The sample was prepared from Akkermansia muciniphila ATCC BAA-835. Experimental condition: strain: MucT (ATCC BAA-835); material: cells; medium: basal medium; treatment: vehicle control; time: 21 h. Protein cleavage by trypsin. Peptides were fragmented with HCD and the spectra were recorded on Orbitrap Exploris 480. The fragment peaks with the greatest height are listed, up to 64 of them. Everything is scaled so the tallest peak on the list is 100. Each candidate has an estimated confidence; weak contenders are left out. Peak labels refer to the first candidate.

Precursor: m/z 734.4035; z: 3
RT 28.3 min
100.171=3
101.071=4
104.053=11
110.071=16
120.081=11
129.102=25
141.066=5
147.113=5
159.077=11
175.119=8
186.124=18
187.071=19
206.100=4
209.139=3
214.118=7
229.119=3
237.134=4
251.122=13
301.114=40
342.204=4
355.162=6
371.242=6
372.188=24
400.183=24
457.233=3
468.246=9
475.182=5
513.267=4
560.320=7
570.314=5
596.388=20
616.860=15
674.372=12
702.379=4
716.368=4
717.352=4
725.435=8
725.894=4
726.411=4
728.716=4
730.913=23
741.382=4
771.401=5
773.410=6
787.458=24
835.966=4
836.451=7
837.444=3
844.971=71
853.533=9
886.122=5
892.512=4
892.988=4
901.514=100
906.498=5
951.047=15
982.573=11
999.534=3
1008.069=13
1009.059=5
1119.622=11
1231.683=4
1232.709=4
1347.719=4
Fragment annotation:
901.514	y15++
844.971	y14++
301.114	b3
400.183	b4
372.188	a4
787.458	y13++
730.913	y12++
596.388	y5
187.071	b2
186.124	y3++
110.071	imm H
951.047	y16++
616.860	y10++
1008.069	y17++
674.372	y11++
159.077	a2
1119.622	y9
982.573	y8
853.533	y7
725.435	y6
175.119	y1
214.118	NV internal
836.451	b8-H2O
560.320	y9++
371.242	y3
741.382	b7
1232.709	y10
342.204	IDI internal
513.267	b5
835.966	y14-H2O++
892.512	y15-H2O++
229.119	ID internal
457.233	DILD internal
837.444	b8-NH3
Ranked matches:
1. GENVIDILDLHEKEPKPVR, probability 0.99
PTMs: none
Formula: C97H161N27O31
Theoretical neutral mass: 2200.1852 Da
Precursor error: +1.6 ppm
Share of listed intensity explained: 75%
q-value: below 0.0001
From protein: Beta-galactosidase (Amuc_0771, B2UQ71)
Observed mass: 2200.189 Da